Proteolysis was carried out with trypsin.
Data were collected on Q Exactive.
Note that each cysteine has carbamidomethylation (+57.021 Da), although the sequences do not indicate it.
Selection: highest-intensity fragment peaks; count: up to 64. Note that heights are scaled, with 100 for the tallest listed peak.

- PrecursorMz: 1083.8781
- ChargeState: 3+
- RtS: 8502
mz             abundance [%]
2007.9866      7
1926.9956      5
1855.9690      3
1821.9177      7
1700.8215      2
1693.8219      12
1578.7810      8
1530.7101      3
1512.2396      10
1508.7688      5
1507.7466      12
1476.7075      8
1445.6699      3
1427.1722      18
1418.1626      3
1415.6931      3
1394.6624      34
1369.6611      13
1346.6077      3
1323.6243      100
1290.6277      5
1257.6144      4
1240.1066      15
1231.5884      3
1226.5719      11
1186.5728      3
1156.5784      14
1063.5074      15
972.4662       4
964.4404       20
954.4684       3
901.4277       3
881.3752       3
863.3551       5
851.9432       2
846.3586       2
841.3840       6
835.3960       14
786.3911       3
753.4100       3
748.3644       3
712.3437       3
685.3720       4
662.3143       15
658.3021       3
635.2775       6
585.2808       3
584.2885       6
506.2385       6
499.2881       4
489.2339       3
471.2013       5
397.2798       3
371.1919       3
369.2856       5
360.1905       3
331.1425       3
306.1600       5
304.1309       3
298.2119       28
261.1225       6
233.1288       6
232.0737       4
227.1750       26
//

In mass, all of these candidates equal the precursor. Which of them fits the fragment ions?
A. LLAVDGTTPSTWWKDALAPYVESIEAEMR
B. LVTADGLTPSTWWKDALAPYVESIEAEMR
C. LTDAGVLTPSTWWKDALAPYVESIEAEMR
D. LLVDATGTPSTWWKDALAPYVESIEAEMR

Answer: A, LLAVDGTTPSTWWKDALAPYVESIEAEMR.

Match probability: 99%
Fragment matches:
* 306.1600 = y2
* 506.2385 = y4
* 635.2775 = y5
* 748.3644 = y6
* 835.3960 = y7
* 964.4404 = y8
* 1063.5074 = y9
* 1226.5719 = y10
* 1323.6243 = y11
* 662.3143 = y11(2+)
* 1394.6624 = y12
* 1507.7466 = y13
* 1578.7810 = y14
* 1693.8219 = y15
* 1821.9177 = y16
* 2007.9866 = y17
* 1240.1066 = y21(2+)
* 1290.6277 = y22(2+)
* 1369.6611 = y24(2+)
* 1427.1722 = y25(2+)
* 1476.7075 = y26(2+)
* 1512.2396 = y27(2+)
* 227.1750 = b2
* 298.2119 = b3
* 397.2798 = b4
* 1855.9690 = b17
* 1926.9956 = b18
* 1231.5884 = y21-NH3(2+)
* 1418.1626 = y25-H2O(2+)
* 753.4100 = b8-H2O
* 369.2856 = a4
* 233.1288 = int PY-CO
* 261.1225 = int PY
* 360.1905 = int PYV
* 371.1919 = int DALA
* 489.2339 = int PYVE
* 658.3021 = int PSTWW
* 786.3911 = int PSTWWK